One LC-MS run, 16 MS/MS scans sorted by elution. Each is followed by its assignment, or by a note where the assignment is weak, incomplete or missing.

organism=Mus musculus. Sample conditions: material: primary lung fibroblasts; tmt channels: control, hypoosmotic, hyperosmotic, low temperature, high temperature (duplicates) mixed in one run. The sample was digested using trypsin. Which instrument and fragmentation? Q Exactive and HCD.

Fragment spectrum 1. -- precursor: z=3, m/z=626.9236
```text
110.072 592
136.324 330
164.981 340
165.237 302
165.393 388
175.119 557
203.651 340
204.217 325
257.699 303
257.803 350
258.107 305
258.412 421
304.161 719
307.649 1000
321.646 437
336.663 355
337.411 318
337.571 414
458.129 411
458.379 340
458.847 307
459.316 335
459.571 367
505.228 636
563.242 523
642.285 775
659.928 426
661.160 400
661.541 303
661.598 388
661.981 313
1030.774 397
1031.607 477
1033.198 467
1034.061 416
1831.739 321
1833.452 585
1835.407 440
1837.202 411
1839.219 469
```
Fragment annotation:
ion	m/z
imm. H	110.072
y1+	175.119
y2+	304.161
b3++	321.646
b2+	505.228
y5+	563.242
b3+	642.285
Proposed peptides:
* (+229.16)-C(+57.02)DHVSDC(+57.02)PDGSDER selected as M+1 (70%)

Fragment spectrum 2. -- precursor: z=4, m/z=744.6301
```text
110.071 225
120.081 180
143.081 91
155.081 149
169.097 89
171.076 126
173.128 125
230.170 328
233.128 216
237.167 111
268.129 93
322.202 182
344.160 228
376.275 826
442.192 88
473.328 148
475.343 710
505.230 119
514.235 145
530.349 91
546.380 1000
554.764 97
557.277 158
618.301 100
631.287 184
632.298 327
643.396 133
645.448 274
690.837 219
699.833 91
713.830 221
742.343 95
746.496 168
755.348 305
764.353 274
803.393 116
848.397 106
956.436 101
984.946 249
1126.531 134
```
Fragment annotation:
ion	m/z
imm. H	110.071
int(GP)	155.081
int(PA)	169.097
tag ion	230.170
y1+	376.275
int(PATDG)	442.192
y2+	475.343
b8-H2O++	505.230
b8++	514.235
y3+	546.380
b9-H2O++	554.764
b4+	631.287
b10++	632.298
y4+	645.448
b11++	713.830
y5+	746.496
b12-H2O++	755.348
b12++	764.353
b14++	848.397
b16++	956.436
b17++	984.946
b9+	1126.531
Proposed peptides:
* (+229.16)-DNGDGTHTVHYTPATDGPYTVAVK(+229.16) selected as M+1 (99%)
Bonds covered: 14 of 23
Order not shown by the fragments: D1-D4, G5-T8, P13-A14, T15-D16, P18-Y19

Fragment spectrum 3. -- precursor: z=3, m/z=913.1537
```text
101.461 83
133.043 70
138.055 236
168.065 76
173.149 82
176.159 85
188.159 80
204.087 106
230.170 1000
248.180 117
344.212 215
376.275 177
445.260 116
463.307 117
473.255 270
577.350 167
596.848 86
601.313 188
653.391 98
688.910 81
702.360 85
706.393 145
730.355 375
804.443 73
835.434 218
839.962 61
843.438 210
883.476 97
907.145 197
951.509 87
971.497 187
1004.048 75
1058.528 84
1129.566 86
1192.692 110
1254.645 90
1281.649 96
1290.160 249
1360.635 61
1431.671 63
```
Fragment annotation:
ion	m/z
imm. C(cam)	133.043
tag ion	230.170
b1+	344.212
y1+	376.275
a2+	445.260
y2+	463.307
b2+	473.255
y3+	577.350
y6++	596.848
b3+	601.313
y7++	653.391
y8++	688.910
a4+	702.360
y4+	706.393
b4+	730.355
y10++	804.443
y5+	835.434
y11++	839.962
b5+	843.438
y12++	883.476
precursor-NH3+++	907.145
b13++	951.509
b6+	971.497
y14++	1004.048
b7+	1058.528
b8+	1129.566
y6+	1192.692
b10+	1360.635
b11+	1431.671
Proposed peptides:
* (+229.16)-NEQELQSAC(+57.02)AALK(+229.16)EENSK(+229.16) selected as M+1 (99%)
Bonds covered: 16 of 17
Order not shown by the fragments: C9-A10

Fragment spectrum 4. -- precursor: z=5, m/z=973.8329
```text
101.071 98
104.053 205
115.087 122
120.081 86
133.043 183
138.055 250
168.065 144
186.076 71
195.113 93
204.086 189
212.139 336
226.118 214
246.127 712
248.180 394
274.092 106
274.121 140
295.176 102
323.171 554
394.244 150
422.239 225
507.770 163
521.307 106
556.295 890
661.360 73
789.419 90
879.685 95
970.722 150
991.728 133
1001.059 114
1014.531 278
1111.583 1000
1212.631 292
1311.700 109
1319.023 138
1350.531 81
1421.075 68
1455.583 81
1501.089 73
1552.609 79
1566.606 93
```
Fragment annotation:
ion	m/z
imm. Q	101.071
imm. M	104.053
imm. F	120.081
imm. C(cam)	133.043
int(PP)	195.113
int(PQ)	226.118
int(PPQ)	323.171
int(PPQV)	422.239
y9++	507.770
int(PPQVV)	521.307
y10++	556.295
y6+	661.360
y7+	789.419
b20+++	879.685
b23+++	1001.059
y9+	1014.531
y10+	1111.583
y11+	1212.631
y12+	1311.700
b20++	1319.023
b22++	1421.075
b23++	1501.089
b24++	1566.606
Proposed peptides:
* (+229.16)-C(+57.02)IPASFHC(+57.02)DEESDC(+57.02)PDRSDEFGC(+57.02)MPPQVVTPPQQSIQASR selected as M+1 (90%)
Bonds covered: 10 of 39
Order not shown by the fragments: C1-E20, F21-G22, P25-V28, P32-Q33, S35-R40

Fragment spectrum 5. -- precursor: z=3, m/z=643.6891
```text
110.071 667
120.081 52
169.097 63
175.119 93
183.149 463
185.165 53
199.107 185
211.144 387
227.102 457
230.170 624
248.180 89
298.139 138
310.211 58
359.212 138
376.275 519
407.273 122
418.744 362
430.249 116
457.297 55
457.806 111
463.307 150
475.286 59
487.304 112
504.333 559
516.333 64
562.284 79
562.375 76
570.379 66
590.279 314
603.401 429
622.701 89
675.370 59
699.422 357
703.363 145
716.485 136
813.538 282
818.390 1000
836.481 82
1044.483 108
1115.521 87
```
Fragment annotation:
ion	m/z
int(AP)	169.097
int(PL-CO)	183.149
int(PE-CO)	199.107
int(PL)	211.144
int(PE)	227.102
tag ion	230.170
int(PEA)	298.139
int(PLV)	310.211
b1+	359.212
y1+	376.275
y5++	407.273
b2+	430.249
y2-NH3+	487.304
y2+	504.333
a3+	562.284
b3+	590.279
y3+	603.401
a4+	675.370
b4+	703.363
y4+	716.485
y5+	813.538
b5+	818.390
b7+	1044.483
b8+	1115.521
Proposed peptides:
* (+229.16)-EAC(+57.02)LDPEAPLVQK(+229.16) selected as M+1 (99%)
Bonds covered: 11 of 12
Order not shown by the fragments: P6-E7

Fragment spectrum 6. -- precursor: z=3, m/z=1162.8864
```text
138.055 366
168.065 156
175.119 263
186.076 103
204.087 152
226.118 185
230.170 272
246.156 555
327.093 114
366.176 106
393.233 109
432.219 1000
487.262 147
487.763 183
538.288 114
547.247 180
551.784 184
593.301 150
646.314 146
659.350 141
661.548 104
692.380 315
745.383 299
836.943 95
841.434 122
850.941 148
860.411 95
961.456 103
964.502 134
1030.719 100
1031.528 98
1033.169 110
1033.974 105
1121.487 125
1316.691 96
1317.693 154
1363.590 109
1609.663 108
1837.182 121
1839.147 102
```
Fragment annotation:
ion	m/z
y1+	175.119
int(PQ)	226.118
tag ion	230.170
y2+	246.156
b1+	393.233
y4+	432.219
y5+	547.247
y6+	646.314
b4+	692.380
y7+	745.383
y8+	860.411
y9+	961.456
y10+	1121.487
b10-CH4SO+	1316.691
b10-CH4SO+ 13C	1317.693
y12+	1363.590
Proposed peptides:
* (+229.16)-YALDEM(+15.99)PTTLPQGTINMNQC(+57.02)TDVVDGEAR selected as M+2 (40%)
* (+229.16)-YALDEMPTTLPQGTINM(+15.99)NQC(+57.02)TDVVDGEAR selected as M+2 (25%)
* (+229.16)-YALDEM(+15.99)PTTLPQGTIN(+0.98)MNQC(+57.02)TDVVDGEAR selected as M+1 (10%)

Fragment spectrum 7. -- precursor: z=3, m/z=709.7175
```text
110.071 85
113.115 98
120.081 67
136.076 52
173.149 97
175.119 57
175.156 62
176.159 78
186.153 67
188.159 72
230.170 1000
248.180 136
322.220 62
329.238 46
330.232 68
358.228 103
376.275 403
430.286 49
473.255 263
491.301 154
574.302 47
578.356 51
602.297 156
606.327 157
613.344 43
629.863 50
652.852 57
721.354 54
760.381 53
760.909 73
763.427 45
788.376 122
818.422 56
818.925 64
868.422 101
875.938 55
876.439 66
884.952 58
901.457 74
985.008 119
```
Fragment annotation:
ion	m/z
imm. F	120.081
tag ion	230.170
a1+	330.232
b1+	358.228
y1+	376.275
b2+	473.255
y2+	491.301
a3+	574.302
b3+	602.297
y3+	606.327
y6++	613.344
b6++	629.863
y4+	721.354
a4+	760.381
b8++	760.909
b4+	788.376
b9++	818.422
y9-NH3++	818.925
y5+	868.422
b10++	875.938
y10-NH3++	876.439
y10++	884.952
b5+	901.457
Proposed peptides:
* (+229.16)-QDEWIK(+229.16)FDDDK(+229.16) selected as M+1 (99%)
Bonds covered: 10 of 10
Order not shown by the fragments: none

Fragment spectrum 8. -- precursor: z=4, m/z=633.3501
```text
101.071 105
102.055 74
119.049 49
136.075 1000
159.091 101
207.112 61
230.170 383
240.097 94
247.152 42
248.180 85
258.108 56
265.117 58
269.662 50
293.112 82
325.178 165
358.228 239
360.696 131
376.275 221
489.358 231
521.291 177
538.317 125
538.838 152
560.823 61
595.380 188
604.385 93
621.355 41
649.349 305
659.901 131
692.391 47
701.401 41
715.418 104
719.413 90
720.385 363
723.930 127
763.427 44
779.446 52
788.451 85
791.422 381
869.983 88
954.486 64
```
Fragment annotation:
ion	m/z
imm. Q	101.071
imm. E	102.055
imm. Y	136.075
tag ion	230.170
int(EQ-H2O)	240.097
int(EQ)	258.108
int(YE-CO)	265.117
int(YE)	293.112
b1+	358.228
y1+	376.275
y2+	489.358
b2+	521.291
y5++	538.838
y6++	595.380
y3+	604.385
a3+	621.355
b3+	649.349
y7++	659.901
a4+	692.391
y4-H2O+	701.401
y8-NH3++	715.418
y4+	719.413
b4+	720.385
y8++	723.930
a5+	763.427
y9-H2O++	779.446
y9++	788.451
b5+	791.422
y10++	869.983
b6+	954.486
Proposed peptides:
* (+229.16)-QYQAAYEQELK(+229.16)DDLK(+229.16) selected as M+1 (99%)
Bonds covered: 14 of 14
Order not shown by the fragments: none

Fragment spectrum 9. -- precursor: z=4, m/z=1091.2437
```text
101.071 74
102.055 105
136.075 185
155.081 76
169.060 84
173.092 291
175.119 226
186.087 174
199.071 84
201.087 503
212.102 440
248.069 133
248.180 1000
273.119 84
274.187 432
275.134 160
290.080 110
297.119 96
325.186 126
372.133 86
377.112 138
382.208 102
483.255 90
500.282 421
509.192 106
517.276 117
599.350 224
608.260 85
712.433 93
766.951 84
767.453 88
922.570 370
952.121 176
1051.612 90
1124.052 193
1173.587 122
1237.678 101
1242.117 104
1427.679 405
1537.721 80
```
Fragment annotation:
ion	m/z
imm. Q	101.071
imm. E	102.055
imm. Y	136.075
y1+	175.119
int(GQS)	273.119
y2+	274.187
int(PNL)	325.186
int(PC(+57.02)N)	372.133
int(SC(+57.02)E)	377.112
int(PNLG)	382.208
y4-NH3+	483.255
y4+	500.282
int(PC(+57.02)NH)	509.192
y5+	599.350
int(PC(+57.02)NHV)	608.260
y6+	712.433
y8+	922.570
y9+	1051.612
y11+	1237.678
Proposed peptides:
* (+229.16)-AEGQSC(+57.02)ESNPNLGYPC(+57.02)NHVMLSC(+57.02)C(+57.02)EGEEPLIVPEVR selected as M+1 (40%)
* (+229.16)-AEGQSC(+57.02)ESN(+0.98)PNLGYPC(+57.02)NHVMLSC(+57.02)C(+57.02)EGEEPLIVPEVR (5%)
* (+229.16)-AEGQSC(+57.02)ESNPNLGYPC(+57.02)N(+0.98)HVMLSC(+57.02)C(+57.02)EGEEPLIVPEVR (5%)
* (+229.16)-AEGQSC(+57.02)ESNPN(+0.98)LGYPC(+57.02)NHVMLSC(+57.02)C(+57.02)EGEEPLIVPEVR (5%)
The 1 Da shift has two readings: isotope or deamidation.

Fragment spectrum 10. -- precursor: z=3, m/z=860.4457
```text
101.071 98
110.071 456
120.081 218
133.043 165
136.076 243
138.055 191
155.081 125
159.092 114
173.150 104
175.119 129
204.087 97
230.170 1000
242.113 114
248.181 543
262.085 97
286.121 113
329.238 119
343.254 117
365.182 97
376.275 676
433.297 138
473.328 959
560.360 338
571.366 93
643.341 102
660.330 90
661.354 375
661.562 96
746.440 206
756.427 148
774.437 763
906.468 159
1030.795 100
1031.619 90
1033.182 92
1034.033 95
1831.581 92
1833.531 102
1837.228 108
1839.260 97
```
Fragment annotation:
ion	m/z
imm. C(cam)	133.043
imm. W	159.092
tag ion	230.170
int(TC(+57.02))	262.085
b1+	329.238
y1+	376.275
y2+	473.328
y3+	560.360
b4-H2O+	643.341
b4+	661.354
y4+	746.440
b5-H2O+	756.427
b5+	774.437
y5+	906.468
Proposed peptides:
* (+229.16)-VC(+57.02)ATLPPSTGVTC(+57.02)VC(+57.02)WSPK(+229.16) selected as M+1 (90%)
Bonds covered: 8 of 18
Order not shown by the fragments: C2-T4, P6-V14

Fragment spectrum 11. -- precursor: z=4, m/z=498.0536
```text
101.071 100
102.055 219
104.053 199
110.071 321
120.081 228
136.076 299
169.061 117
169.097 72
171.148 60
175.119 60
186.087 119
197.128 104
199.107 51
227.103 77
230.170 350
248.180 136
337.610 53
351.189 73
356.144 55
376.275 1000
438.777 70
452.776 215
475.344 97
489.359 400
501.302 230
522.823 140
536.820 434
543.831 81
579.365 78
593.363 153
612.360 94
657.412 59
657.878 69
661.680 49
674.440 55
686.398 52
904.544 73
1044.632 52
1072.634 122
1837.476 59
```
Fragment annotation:
ion	m/z
imm. Q	101.071
imm. E	102.055
imm. Y	136.076
int(PA)	169.097
int(GQ)	186.087
tag ion	230.170
y1+	376.275
b5++	452.776
y2+	489.359
b6++	501.302
b7++	536.820
b8++	593.363
y4-NH3+	657.412
b9++	657.878
y4+	674.440
b10++	686.398
b5+	904.544
a7+	1044.632
b7+	1072.634
Proposed peptides:
* (+229.16)-LRELYPALEGQLK(+229.16) selected as M+1 (99%)
Bonds covered: 8 of 12
Order not shown by the fragments: L1-Y5

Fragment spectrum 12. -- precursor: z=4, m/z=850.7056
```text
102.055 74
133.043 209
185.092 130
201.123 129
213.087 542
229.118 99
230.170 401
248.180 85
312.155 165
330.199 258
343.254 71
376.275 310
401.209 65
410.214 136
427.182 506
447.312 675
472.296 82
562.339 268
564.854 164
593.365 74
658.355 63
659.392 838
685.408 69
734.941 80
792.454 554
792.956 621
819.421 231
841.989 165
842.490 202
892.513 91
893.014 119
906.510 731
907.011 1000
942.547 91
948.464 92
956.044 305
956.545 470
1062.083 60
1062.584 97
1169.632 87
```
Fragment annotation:
ion	m/z
imm. E	102.055
imm. C(cam)	133.043
int(PS)	185.092
int(VE-CO)	201.123
int(PD)	213.087
int(VE)	229.118
tag ion	230.170
int(VPD)	312.155
y4++	330.199
b1+	343.254
y1+	376.275
y5-H2O++	401.209
y5++	410.214
int(PDVD)	427.182
y2+	447.312
b2+	472.296
y3+	562.339
b6++	564.854
b7++	593.365
b4+	658.355
y4+	659.392
b9++	685.408
b10++	734.941
b11++	792.454
b11++ 13C	792.956
y5+	819.421
b12++	841.989
b12++ 13C	842.490
b13++	906.510
b13++ 13C	907.011
y6+	948.464
b14++	956.044
b14++ 13C	956.545
b16++	1062.083
b16++ 13C	1062.584
Proposed peptides:
* (+229.16)-LEGELK(+229.16)GPSVDVEVPDVDLEC(+57.02)PDAK(+229.16) selected as M+2 (99%)
Bonds covered: 18 of 24
Order not shown by the fragments: G3-E4, L5-K6, P8-S9, P15-D16, V17-L19

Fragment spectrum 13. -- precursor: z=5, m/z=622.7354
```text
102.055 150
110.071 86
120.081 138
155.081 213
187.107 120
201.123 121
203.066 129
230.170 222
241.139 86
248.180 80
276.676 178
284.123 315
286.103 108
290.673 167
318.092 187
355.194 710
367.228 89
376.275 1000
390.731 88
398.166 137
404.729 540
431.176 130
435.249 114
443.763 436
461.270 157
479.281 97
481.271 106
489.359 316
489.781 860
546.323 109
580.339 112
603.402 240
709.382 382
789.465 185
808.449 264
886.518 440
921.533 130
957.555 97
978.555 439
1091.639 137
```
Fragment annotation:
ion	m/z
imm. E	102.055
imm. H	110.071
int(PG)	155.081
int(SV)	187.107
int(LS)	201.123
int(SD)	203.066
tag ion	230.170
b2++	241.139
int(PGE)	284.123
b3++	290.673
int(SDD)	318.092
b4++	355.194
b1+	367.228
y1+	376.275
int(PGEN)	398.166
b5++	404.729
int(LSDD)	431.176
y6-NH3++	435.249
y6++	443.763
b6++	461.270
y7++	479.281
b2+	481.271
y2+	489.359
b7++	489.781
b8++	546.323
b3+	580.339
y3+	603.402
b4+	709.382
y5+	789.465
b5+	808.449
y6+	886.518
b6+	921.533
y7+	957.555
b7+	978.555
b8+	1091.639
Proposed peptides:
* (+229.16)-HNVEVLGILSDDVETDSVAPGENLK(+229.16) selected as M+1 (99%)
Bonds covered: 14 of 24
Order not shown by the fragments: L9-V18, G21-E22

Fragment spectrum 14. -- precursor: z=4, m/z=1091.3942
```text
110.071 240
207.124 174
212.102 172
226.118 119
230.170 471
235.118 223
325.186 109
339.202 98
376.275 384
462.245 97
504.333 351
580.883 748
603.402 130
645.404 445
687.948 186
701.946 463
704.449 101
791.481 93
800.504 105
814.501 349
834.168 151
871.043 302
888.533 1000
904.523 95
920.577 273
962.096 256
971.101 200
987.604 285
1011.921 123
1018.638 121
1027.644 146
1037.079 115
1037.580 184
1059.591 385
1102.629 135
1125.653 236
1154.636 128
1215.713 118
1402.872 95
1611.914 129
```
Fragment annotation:
ion	m/z
imm. H	110.071
int(PH-CO)	207.124
int(PN)	212.102
int(PQ)	226.118
tag ion	230.170
int(PH)	235.118
int(PNL)	325.186
int(LPQ)	339.202
y1+	376.275
int(HPNL)	462.245
y2+	504.333
b4++	580.883
y3+	603.402
b5++	645.404
b6++	701.946
y4+	704.449
y5+	791.481
b8++	814.501
b9++	871.043
y6+	888.533
b10++	920.577
b11-H2O++	962.096
b11++	971.101
y7+	987.604
b12-H2O++	1018.638
b12++	1027.644
y17++	1037.079
y17++ 13C	1037.580
y8+	1102.629
y9+	1215.713
b6+	1402.872
y13+	1611.914
Proposed peptides:
* (+229.16)-K(+229.16)K(+229.16)TDELPQLVTLPHPNLHGPEILDVPSTVQK(+229.16) selected as M+2 (95%)
Bonds covered: 19 of 30
Order not shown by the fragments: K1-D4, P7-Q8, P13-H14, P15-H18, G19-I22

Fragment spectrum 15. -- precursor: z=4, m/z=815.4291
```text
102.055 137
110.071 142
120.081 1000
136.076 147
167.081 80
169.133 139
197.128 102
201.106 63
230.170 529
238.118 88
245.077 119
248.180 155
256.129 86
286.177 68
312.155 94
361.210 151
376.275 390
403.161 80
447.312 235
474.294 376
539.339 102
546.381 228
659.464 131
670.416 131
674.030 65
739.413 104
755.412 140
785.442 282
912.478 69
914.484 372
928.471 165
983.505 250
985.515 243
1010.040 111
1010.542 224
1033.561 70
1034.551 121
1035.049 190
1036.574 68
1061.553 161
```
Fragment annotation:
ion	m/z
imm. E	102.055
imm. H	110.071
imm. F	120.081
imm. Y	136.076
int(PV-CO)	169.133
int(PV)	197.128
tag ion	230.170
int(DE)	245.077
int(PVD)	312.155
b1+	361.210
y1+	376.275
b2+	474.294
y2+	539.339
b4+	670.416
y8++	739.413
y4+	755.412
b5+	785.442
b6+	914.484
y19+++	928.471
y6+	983.505
y12++	985.515
a7+	1033.561
b7+	1061.553
Proposed peptides:
* (+229.16)-MLPVDEFLP(+15.99)VMFDK(+229.16)HPMSEYK(+229.16) selected as M+2 (55%)
* (+229.16)-MLPVDEFLPVM(+15.99)FDK(+229.16)HPMSEYK(+229.16) selected as M+2 (40%)
Too few site-determining ions to place the modification firmly.

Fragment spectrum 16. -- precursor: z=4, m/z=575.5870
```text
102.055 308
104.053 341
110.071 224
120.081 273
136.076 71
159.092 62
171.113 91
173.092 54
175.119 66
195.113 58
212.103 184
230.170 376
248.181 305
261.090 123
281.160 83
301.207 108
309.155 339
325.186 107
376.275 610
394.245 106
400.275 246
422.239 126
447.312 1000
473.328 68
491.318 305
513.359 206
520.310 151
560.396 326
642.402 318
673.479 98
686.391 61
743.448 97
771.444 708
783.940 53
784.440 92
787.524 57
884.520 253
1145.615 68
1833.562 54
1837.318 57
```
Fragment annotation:
ion	m/z
imm. E	102.055
imm. M	104.053
int(AT)	173.092
int(PP)	195.113
int(PN)	212.103
tag ion	230.170
int(ME)	261.090
b1+	301.207
int(PPN)	309.155
int(PNL)	325.186
y1+	376.275
b2+	400.275
int(PPNL)	422.239
y2+	447.312
y7++	491.318
b3+	513.359
y3+	560.396
b4+	642.402
y4+	673.479
a5+	743.448
b5+	771.444
y5+	787.524
b6+	884.520
Proposed peptides:
* (+229.16)-AVLEELMEATPPNLLAK(+229.16) selected as M+2 (99%)
Bonds covered: 12 of 16
Order not shown by the fragments: M7-T10